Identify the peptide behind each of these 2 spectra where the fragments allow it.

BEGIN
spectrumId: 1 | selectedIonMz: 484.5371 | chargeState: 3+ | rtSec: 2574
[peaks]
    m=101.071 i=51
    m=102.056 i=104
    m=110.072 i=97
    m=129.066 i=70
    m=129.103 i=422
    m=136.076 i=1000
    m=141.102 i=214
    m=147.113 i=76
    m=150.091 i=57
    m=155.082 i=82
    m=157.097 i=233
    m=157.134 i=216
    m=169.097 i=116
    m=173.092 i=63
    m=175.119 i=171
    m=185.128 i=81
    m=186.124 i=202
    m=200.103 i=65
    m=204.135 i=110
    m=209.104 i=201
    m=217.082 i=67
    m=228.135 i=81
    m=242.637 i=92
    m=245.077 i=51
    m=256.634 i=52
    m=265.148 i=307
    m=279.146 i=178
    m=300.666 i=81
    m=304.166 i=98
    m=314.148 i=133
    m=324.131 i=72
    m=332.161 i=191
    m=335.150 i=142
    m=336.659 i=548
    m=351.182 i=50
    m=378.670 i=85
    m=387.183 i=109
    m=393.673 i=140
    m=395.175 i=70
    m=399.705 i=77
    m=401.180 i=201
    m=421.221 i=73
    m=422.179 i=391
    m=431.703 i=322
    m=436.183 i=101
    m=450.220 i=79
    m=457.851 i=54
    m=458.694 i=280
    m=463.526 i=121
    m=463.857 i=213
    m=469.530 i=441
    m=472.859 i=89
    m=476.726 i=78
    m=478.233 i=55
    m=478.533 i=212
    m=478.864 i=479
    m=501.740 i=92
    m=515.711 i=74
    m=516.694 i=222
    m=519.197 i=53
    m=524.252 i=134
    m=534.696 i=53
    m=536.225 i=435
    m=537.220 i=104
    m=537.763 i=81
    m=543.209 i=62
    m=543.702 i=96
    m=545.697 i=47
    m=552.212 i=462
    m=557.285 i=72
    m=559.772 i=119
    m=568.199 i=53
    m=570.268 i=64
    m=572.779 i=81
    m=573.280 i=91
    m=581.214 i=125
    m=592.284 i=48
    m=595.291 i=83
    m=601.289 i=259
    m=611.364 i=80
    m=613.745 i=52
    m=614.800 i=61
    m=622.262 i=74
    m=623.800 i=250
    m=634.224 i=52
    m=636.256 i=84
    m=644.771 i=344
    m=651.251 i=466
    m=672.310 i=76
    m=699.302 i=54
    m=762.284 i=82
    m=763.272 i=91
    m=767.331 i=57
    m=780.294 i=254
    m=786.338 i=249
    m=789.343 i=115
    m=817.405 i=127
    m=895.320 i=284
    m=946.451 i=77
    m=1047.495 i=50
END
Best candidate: YK(cam)AHDEDNSC(cam)R (moderate, 75%); or (cam)-YKAHDEDNSC(cam)R (very weak, 10%)
Measured neutral mass: 1450.589 Da
Interpreted peaks for the leading candidate: imm(Y) 136.076, b5²⁺ 336.659, parent-NH3³⁺ 478.864, y5 651.251, y9²⁺ 552.212, y4 536.225, y3 422.179, y10²⁺ 644.771, y7 895.320, b7²⁺ 458.694, y6 780.294, y8²⁺ 516.694, parent-H2O³⁺ 478.533, b6²⁺ 401.180, internal AH 209.104, b2-NH3 332.161, b4²⁺ 279.146, y1 175.119, y2 335.150, imm(E) 102.056, imm(H) 110.072, y9-NH3²⁺ 543.702, y6-NH3 763.272, y10-NH3²⁺ 636.256, y6-H2O 762.284, b5 672.310, b8²⁺ 515.711, internal AHD 324.131, b4 557.285, internal DE-CO 217.082, y9-H2O²⁺ 543.209, y4-NH3 519.197, y5-NH3 634.224, internal DE 245.077

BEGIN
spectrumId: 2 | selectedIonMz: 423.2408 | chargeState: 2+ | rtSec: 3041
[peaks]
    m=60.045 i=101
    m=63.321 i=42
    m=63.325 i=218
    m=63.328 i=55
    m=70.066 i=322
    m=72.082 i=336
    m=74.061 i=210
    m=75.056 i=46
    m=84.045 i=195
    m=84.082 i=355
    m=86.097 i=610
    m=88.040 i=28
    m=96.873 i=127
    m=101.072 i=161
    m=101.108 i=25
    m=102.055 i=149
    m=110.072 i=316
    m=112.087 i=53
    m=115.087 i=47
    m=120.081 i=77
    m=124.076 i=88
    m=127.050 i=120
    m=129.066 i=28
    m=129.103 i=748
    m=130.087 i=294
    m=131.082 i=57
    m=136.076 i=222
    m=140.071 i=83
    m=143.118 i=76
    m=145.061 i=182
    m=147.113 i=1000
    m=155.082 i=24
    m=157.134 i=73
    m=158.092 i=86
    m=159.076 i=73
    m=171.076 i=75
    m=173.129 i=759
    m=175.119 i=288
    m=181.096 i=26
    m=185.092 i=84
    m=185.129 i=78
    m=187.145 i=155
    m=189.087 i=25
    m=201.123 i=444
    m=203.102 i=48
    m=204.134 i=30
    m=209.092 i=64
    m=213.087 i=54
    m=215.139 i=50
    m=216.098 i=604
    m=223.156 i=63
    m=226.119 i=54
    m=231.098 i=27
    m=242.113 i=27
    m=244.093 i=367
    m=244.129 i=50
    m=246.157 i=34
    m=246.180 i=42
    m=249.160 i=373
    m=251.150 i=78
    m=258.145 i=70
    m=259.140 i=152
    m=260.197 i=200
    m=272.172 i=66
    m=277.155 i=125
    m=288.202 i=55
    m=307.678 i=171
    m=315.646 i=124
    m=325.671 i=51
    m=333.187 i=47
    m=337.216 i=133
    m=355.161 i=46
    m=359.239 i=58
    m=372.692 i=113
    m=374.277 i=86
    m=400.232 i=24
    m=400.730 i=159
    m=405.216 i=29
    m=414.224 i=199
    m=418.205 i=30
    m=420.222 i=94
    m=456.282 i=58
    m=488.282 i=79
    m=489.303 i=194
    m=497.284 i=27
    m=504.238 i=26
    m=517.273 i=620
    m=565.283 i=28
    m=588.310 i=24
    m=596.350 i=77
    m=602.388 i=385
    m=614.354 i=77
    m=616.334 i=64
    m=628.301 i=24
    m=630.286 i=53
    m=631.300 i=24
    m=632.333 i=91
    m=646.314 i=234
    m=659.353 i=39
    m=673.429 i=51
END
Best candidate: (cam)-DAIDKVK (moderate, 75%); or D(cam)AIDKVK (very weak, 15%)
Measured neutral mass: 844.467 Da
Interpreted peaks for the leading candidate: y1 147.113, y1-H2O 129.103, imm(L/I) 86.097, a2 216.098, y5 602.388, b2 244.093, imm(K-NH3) 84.082, imm(V) 72.082, y1-NH3 130.087, y4 489.303, a1 145.061, y6²⁺ 337.216, y3 374.277, internal IDKV 456.282, y6 673.429, y2 246.180, imm(D) 88.040, imm(K) 101.108

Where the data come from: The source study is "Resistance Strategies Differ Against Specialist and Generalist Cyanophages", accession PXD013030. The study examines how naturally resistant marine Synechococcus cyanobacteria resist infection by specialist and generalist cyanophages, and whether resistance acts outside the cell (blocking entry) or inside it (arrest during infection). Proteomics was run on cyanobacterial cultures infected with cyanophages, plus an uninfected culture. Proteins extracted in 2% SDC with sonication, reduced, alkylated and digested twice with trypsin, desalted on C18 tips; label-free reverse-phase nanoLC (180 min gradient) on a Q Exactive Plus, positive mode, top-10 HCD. Experimental condition: organism: Synechococcus; treatment: cyanophage infection. Proteolysis was carried out with trypsin. Ions fragmented via HCD.